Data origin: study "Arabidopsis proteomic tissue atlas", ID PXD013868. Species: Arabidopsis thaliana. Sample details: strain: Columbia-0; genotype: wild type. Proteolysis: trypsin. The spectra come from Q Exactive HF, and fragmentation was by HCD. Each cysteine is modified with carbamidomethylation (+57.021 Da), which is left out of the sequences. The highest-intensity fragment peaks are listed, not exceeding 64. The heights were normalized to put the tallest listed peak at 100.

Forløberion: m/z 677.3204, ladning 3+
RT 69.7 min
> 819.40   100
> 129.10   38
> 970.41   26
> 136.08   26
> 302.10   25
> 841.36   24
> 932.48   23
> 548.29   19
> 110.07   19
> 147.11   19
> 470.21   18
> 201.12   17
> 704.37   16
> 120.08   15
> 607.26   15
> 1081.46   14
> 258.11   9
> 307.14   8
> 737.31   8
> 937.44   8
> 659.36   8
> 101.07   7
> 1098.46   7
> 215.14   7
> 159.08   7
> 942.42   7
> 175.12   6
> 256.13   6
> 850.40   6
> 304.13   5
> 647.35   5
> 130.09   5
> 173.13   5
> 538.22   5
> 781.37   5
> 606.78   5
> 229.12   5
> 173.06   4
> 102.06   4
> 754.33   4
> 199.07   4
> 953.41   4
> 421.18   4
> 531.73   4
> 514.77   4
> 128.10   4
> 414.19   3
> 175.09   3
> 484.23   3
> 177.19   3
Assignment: DRIYVGDIQESFHYCK
Probability correct: 0.99
Mods: only the fixed ones
Elemental formula: C90H132N24O28S
Error: +1.5 ppm
Matched intensity: 79%
Observed mass: 2028.939 Da
Interpreted peaks:
m/z 101.07: imm Q
m/z 102.06: imm E
m/z 110.07: imm H
m/z 120.08: imm F
m/z 129.10: y1-H2O
m/z 130.09: y1-NH3
m/z 136.08: imm Y
m/z 147.11: y1
m/z 173.06: int GD
m/z 201.12: int DI-CO
m/z 229.12: int DI
m/z 258.11: int QE
m/z 304.13: y4++
m/z 307.14: y2
m/z 421.18: y6++
m/z 470.21: y3
m/z 548.29: b4
m/z 607.26: y4
m/z 647.35: b5
m/z 704.37: b6
m/z 737.31: y5-NH3
m/z 754.33: y5
m/z 819.40: b7
m/z 841.36: y6
m/z 932.48: b8
m/z 942.42: b15++
m/z 970.41: y7
m/z 1081.46: y8-NH3
m/z 1098.46: y8